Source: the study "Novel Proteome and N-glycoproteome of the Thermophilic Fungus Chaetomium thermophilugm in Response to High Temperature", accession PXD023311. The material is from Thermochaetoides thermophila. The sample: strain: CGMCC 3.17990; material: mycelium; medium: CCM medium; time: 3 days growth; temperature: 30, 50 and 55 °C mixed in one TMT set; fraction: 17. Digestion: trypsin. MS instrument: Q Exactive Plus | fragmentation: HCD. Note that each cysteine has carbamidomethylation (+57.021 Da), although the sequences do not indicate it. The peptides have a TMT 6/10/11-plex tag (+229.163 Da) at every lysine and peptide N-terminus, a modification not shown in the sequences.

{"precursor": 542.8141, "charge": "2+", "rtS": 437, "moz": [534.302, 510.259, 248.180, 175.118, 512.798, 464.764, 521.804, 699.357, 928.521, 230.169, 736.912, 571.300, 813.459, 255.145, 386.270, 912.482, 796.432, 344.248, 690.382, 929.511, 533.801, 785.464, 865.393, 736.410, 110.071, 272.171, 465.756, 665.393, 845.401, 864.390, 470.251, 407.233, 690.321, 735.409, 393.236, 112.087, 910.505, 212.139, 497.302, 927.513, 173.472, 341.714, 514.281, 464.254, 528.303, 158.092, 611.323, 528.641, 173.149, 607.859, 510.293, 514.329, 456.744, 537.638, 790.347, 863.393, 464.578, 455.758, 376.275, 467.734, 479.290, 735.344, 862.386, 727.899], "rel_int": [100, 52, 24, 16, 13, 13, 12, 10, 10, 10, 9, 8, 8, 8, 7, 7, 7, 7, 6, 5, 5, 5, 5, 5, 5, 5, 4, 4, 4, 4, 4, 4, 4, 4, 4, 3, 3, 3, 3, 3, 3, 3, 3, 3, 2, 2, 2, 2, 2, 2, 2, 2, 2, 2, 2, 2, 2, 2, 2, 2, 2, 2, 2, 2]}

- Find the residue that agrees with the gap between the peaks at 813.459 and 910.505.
  The step is 97.046; proline (P) has residue mass 97.053 and matches it.

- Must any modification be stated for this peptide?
  Nope.

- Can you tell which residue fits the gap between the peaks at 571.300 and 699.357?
  The gap amounts to 128.057; the matching residue is glutamine (Q) at residue mass 128.059.

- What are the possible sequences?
  RQPAMPR (0.95)

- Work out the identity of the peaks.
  {"175.12": "y1", "272.17": "y2", "571.30": "y5", "699.36": "y6", "386.27": "b1", "514.33": "b2", "341.71": "b4(2+)", "813.46": "b5", "407.23": "b5(2+)", "910.51": "b6", "455.76": "b6(2+)", "158.09": "y1-NH3", "255.15": "y2-NH3", "497.30": "b2-NH3", "665.39": "b4-NH3", "796.43": "b5-NH3", "785.46": "a5", "534.30": "precursor-NH3(2+)", "112.09": "immonium R-NH3", "230.17": "whole tag"}

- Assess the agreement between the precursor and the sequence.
  The m/z should be 542.8160 in theory, so the error is -3.5 ppm.

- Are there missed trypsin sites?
  n = 1; after R1.

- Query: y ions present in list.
  y1, y2, y5 and y6.

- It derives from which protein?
  60S ribosomal protein l21-like protein (CTHT_0011760, G0S0Z3, Chaetomium thermophilum), residues 130 to 136.